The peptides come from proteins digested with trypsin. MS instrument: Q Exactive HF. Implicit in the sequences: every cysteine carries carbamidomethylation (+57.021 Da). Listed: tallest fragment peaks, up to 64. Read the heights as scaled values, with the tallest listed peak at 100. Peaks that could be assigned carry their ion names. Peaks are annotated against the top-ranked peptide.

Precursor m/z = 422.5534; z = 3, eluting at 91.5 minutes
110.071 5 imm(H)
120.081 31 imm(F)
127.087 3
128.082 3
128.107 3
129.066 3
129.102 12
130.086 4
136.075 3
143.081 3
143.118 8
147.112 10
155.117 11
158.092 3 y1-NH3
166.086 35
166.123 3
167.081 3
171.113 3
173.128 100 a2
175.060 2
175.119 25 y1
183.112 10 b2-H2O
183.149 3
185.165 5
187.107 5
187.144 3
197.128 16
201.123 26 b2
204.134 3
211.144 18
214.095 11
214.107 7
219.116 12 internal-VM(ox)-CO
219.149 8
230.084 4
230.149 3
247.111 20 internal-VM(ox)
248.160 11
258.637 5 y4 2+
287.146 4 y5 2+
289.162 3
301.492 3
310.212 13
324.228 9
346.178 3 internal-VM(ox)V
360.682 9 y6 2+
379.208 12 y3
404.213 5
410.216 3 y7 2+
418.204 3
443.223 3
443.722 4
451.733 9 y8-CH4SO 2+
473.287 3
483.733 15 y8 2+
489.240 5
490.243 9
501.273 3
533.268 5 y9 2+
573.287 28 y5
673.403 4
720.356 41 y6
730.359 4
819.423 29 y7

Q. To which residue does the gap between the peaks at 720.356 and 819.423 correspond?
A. A residue mass of 99.068, that of valine (V), matches the observed gap of 99.067.

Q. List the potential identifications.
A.
1) SLVM(ox)VFGHGFR (confidence 99%)